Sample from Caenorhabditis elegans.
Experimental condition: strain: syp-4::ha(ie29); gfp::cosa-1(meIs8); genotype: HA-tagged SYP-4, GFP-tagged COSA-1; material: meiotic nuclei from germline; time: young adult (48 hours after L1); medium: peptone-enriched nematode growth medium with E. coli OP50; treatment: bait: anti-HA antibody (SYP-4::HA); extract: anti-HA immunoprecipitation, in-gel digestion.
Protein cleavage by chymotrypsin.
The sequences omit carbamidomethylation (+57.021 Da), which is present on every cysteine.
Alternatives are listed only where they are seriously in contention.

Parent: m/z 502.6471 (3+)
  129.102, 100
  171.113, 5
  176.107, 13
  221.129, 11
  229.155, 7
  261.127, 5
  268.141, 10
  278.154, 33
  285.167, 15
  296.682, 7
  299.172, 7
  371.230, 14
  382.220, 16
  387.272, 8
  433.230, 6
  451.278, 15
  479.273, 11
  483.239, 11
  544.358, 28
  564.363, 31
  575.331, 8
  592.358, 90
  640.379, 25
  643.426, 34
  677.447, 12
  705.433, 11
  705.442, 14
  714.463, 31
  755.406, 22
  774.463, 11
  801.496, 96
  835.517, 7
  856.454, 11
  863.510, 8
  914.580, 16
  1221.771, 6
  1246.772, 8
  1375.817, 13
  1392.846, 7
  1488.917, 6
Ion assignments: 544.358 (y4); 643.426 (y5 +V); 714.463 (y6 +A); 801.496 (y7 +S); 914.580 (y8 +I); 1221.771 (y11 +PPL); 285.167 (b2 +QR); 382.220 (b3 +P); 479.273 (b4 +P); 592.358 (b5 +L); 296.682 (b5++); 705.442 (b6 +I); 863.510 (b8 +SA); 1246.772 (b11 +VKR); 268.141 (b2-NH3); 575.331 (b5-NH3); 774.463 (b7-H2O); 451.278 (a4); 564.363 (a5); 677.447 (a6); 835.517 (a8); 171.113 (int AV); 371.230 (int ISAV)
Top hit: QRPPLISAVKRQL
ID confidence: 0.99
Modifications: none | Molecular formula: C67H120N22O17 | Calculated monoisotopic mass: 1504.9202 Da | Intensity explained: 62% | Cleavages seen: 9 of 12 | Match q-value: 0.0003 | Organism: Caenorhabditis elegans | Order not shown by the fragments: Q1-R2, K10-R11, Q12-L13